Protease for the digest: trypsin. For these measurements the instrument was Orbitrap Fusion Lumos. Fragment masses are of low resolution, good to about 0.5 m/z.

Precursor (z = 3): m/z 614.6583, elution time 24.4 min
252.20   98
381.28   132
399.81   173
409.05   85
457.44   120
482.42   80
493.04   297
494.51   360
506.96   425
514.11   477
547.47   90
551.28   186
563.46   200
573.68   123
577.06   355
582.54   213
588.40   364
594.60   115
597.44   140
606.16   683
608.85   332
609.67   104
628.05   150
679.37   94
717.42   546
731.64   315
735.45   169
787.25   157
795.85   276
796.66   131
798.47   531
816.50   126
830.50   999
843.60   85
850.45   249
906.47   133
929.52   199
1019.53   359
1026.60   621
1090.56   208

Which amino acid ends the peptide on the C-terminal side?
R = arginine.

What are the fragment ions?
830.50 [y8] | 1026.60 [y10] | 717.42 [y7] | 798.47 [b8-H2O] | 514.11 [y10++] | 506.96 [b10++] | 588.40 [y6] | 577.06 [y16+++] | 608.85 [precursor-H2O+++] | 731.64 [y14++] | 795.85 [y15++] | 582.54 [y11++] | 563.46 [b11++] | 929.52 [y9] | 551.28 [b6] | 628.05 [b12++] | 381.28 [b4] | 816.50 [b8] | 457.44 [b9++] | 252.20 [b3] | 679.37 [b7] | 409.05 [b8++]

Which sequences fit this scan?
GGHEGIKHPVIEGGELGR
Confidence: confident
Also possible: none in contention

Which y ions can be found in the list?
y6, y7, y8, y9, y10, y11, y14, y15 and y16.